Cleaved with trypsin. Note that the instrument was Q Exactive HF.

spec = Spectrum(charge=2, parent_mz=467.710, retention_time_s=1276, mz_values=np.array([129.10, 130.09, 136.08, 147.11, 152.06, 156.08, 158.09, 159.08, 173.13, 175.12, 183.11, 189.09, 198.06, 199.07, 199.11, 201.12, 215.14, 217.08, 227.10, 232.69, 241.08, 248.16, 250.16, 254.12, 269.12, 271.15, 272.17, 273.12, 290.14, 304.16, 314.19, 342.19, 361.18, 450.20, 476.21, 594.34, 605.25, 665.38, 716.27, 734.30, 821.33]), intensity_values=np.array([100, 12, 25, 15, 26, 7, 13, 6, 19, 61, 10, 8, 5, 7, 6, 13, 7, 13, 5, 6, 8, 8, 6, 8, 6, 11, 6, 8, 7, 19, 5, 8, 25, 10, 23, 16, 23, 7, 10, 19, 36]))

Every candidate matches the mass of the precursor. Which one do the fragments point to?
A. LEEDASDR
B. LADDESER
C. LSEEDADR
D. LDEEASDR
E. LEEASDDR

The answer is C. Series b and y, matched ions: 3 for A, 3 for B, 8 for C, 3 for D and 3 for E.

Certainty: confident
Matched peaks:
175.12	y1
290.14	y2
361.18	y3
476.21	y4
605.25	y5
734.30	y6
821.33	y7
201.12	b2
158.09	y1-NH3
273.12	y2-NH3
183.11	b2-H2O
173.13	a2
189.09	int SE-CO
199.07	int SE-H2O
217.08	int SE